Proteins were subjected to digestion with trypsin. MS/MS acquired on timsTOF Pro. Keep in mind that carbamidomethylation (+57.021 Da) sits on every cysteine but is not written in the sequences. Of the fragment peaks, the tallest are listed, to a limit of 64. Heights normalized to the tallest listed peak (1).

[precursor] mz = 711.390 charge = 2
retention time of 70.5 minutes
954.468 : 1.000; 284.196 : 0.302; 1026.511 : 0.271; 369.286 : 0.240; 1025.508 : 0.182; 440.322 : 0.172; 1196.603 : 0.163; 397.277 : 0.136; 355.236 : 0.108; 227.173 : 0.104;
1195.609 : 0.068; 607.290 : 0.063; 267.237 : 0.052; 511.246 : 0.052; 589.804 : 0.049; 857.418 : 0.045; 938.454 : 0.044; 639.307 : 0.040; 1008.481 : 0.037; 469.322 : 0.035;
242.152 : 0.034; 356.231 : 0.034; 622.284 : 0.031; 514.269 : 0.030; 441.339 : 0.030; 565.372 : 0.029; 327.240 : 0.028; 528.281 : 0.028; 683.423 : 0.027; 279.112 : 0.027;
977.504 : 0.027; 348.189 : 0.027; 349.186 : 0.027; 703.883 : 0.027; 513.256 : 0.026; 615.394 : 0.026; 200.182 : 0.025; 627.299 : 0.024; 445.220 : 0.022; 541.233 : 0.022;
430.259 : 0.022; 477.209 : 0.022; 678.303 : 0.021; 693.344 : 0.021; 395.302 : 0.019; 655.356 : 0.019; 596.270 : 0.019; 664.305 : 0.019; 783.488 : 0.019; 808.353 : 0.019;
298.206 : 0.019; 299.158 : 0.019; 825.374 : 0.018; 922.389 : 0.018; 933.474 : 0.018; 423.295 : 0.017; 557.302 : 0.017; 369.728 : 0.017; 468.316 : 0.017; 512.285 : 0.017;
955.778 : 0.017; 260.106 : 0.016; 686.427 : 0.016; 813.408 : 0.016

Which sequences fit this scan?
LIGIAPFAQYNSK
Certainty: 0.99

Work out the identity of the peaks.
b2 at 227.173 | GIA internal at 242.152 | b3 at 284.196 | y3 at 348.189 | IGIA internal at 355.236 | a4 at 369.286 | b4 at 397.277 | a5 at 440.322 | b5 at 468.316 | AQYN internal at 477.209 | y4 at 511.246 | y9++ at 513.256 | b6 at 565.372 | y11-NH3++ at 589.804 | PFAQY internal at 607.290 | y5-NH3 at 622.284 | y5 at 639.307 | b8 at 783.488 | y7 at 857.418 | y8 at 954.468 | y9-NH3 at 1008.481 | y9 at 1025.508 | y11 at 1195.609

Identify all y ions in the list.
y3, y4, y5, y7, y8, y9 and y11.

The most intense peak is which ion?
Ion: y8. m/z: 954.468. Corresponds to the last 8 residues (PFAQYNSK), charge 1+.